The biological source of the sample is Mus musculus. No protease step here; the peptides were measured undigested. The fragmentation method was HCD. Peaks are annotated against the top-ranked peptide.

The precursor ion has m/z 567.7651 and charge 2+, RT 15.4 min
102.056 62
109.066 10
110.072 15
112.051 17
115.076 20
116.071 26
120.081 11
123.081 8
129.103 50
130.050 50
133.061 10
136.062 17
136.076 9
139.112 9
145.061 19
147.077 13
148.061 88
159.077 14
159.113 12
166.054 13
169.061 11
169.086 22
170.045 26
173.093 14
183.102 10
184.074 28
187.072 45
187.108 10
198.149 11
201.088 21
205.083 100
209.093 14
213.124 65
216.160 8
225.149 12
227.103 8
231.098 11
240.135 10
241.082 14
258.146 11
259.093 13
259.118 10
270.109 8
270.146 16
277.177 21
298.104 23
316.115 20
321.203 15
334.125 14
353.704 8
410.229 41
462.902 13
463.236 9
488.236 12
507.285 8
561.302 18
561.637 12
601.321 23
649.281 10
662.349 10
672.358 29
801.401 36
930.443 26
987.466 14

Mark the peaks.
102.06 immonium E, 130.05 y1-H2O, 148.06 y1, 187.07 y2-H2O, 205.08 y2, 240.14 b2-H2O, 258.15 b2, 316.12 y3-H2O, 334.13 y3, 488.24 b4, 601.32 b5, 672.36 b6, 801.40 b7, 930.44 b8, 987.47 b9

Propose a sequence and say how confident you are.
KETELAEEGE
Certainty: near certain, 99%

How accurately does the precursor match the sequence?
The mass error is +6.0 ppm, as the calculated m/z is 567.7617.

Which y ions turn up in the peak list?
y1, y2 and y3.

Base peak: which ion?
m/z 205.083 = y2; the last 2 residues (GE), charge 1+.

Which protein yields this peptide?
Band 4.1-like protein 2 (Epb41l2, O70318), residues 978 to 987.